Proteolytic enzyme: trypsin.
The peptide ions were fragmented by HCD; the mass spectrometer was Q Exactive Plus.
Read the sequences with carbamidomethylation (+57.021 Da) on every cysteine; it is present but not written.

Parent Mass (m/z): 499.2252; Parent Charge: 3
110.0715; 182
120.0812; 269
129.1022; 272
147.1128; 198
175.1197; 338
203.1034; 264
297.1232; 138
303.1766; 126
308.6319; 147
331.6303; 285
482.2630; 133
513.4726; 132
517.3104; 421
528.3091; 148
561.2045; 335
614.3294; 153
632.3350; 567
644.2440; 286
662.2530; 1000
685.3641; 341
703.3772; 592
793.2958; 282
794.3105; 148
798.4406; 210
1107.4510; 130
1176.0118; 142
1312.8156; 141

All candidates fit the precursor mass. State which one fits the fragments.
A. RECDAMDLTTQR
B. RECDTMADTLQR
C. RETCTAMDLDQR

Answer: B
In terms of matched b and y ions, the counts are 3 for A, 9 for B and 2 for C.

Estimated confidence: 0.99
Fragment matches: 175.1197 [y1], 303.1766 [y2], 331.6303 [b5²⁺], 517.3104 [y4], 561.2045 [b4], 614.3294 [y5-H2O], 632.3350 [y5], 644.2440 [b5-H2O], 662.2530 [b5], 685.3641 [y6-H2O], 703.3772 [y6], 793.2958 [b6]